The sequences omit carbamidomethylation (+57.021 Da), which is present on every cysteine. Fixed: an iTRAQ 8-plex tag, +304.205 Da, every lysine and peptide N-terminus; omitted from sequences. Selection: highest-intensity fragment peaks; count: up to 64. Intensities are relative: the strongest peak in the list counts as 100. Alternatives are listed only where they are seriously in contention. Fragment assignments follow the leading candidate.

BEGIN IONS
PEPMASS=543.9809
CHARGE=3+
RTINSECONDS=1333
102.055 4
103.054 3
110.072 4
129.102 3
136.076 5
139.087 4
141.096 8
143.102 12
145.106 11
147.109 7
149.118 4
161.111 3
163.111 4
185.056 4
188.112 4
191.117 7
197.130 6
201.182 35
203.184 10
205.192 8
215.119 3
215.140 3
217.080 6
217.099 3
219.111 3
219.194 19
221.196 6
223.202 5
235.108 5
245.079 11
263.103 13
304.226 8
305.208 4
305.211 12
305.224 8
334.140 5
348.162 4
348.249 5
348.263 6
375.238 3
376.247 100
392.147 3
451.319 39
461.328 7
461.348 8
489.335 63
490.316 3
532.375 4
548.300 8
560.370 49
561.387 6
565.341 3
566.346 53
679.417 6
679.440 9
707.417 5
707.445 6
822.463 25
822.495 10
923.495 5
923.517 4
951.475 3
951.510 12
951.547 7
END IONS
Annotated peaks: 451.319 y1+ +K | 566.346 y2+ +D | 679.440 y3+ +I | 923.495 y5+ +DE | 376.247 b1+ +A | 489.335 b2+ +I | 560.370 b3+ +A | 707.445 b4+ +F | 822.463 b5+ +D | 951.510 b6+ +E | 348.249 a1+ | 461.348 a2+ | 532.375 a3+ | 923.517 a6+ | 217.080 int. DE-CO | 235.108 int. FD-CO | 245.079 int. DE | 263.103 int. FD | 334.140 int. AFD | 392.147 int. FDE | 102.055 imm E | 305.211 whole tag
Possible sequences:
1. AIAFDEIDK [99%]
Modifications: only the fixed ones | Formula: C60[13C]14H120N16[15N]2O22 | Calculated monoisotopic mass: 1628.9235 Da | Error: -1.6 ppm | Intensity explained: 61%

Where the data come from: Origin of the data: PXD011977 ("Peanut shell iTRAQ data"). Sample species: Arachis hypogaea. The sample: run type: fraction series; material: shell; extract: high-pH reversed-phase peptide fraction; itraq channels: mixed treatment conditions. Digestion enzyme: trypsin. The mass spectrometer was TripleTOF 5600.